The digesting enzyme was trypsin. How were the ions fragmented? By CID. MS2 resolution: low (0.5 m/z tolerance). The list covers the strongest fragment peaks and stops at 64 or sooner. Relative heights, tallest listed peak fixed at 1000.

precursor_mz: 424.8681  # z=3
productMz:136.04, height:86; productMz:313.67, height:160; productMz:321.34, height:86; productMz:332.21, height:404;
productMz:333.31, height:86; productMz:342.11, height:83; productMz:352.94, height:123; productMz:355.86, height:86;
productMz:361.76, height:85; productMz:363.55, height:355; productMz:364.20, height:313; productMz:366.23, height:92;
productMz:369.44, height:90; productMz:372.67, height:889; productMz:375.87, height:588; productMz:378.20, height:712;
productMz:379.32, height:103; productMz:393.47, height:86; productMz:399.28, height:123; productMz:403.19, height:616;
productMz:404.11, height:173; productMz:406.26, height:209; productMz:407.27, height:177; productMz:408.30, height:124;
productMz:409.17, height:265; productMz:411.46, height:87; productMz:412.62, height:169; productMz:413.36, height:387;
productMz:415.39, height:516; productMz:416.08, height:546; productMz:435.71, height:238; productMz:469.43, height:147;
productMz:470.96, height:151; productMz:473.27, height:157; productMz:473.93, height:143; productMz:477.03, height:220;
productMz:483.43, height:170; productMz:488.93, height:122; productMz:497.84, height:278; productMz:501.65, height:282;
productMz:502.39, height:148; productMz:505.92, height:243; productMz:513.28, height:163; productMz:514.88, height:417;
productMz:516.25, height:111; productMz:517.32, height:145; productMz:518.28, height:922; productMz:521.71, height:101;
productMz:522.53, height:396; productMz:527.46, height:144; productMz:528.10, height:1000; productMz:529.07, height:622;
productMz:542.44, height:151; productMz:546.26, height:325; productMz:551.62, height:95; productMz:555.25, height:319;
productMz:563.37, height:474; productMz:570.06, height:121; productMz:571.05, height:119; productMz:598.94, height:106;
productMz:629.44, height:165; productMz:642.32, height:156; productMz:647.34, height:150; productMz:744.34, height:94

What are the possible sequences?
YDHIPEDAFR[+10.0083], 99%

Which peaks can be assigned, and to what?
518.28 y4
372.67 y6++
378.20 b6++
403.19 y3
416.08 b3
332.21 y2
555.25 y9++
497.84 y8++
435.71 b7++
404.11 y3 isotope
313.67 b5++
647.34 y5
744.34 y6
136.04 immonium Y

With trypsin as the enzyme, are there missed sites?
None were missed.

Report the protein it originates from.
ATP synthase subunit beta (atpD, A6QIU7), residues 442 to 451.